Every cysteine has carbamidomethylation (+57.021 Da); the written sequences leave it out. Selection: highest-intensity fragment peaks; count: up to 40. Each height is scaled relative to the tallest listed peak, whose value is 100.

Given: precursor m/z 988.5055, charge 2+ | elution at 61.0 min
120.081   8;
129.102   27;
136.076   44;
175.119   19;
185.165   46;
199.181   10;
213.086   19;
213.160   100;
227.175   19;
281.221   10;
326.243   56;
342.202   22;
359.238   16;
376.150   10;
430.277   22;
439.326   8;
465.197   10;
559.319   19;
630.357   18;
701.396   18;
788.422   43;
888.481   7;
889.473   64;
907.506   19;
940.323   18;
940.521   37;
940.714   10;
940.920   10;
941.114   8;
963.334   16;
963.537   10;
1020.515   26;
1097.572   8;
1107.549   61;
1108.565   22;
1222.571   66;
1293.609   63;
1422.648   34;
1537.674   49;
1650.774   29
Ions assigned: 175.119: y1 +R, 359.238: y3 +AL, 430.277: y4 +A, 559.319: y5 +Q(deam), 630.357: y6 +A, 701.396: y7 +A, 788.422: y8 +S, 889.473: y9 +T, 1020.515: y10 +M, 1107.549: y11 +S, 1222.571: y12 +D, 1293.609: y13 +A, 1422.648: y14 +E, 1537.674: y15 +D, 1650.774: y16 +L, 213.160: b2 +IV, 326.243: b3 +I, 439.326: b4 +L, 185.165: a2, 199.181: int. IL-CO, 227.175: int. IL, 342.202: int. ILD
Likeliest peptide: IVILDEADSMTSAAQ(deam)AALR
How sure: near certain, 99%
Molecular formula: C83H142N22O31S
Monoisotopic mass: 1974.9932 Da
Precursor error: +1.6 ppm
Organism: Homo sapiens
Stretches of unproven order: I1-V2, A17-L18

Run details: Material from Homo sapiens was analysed. The sample was digested using trypsin. Fragmentation mode: HCD.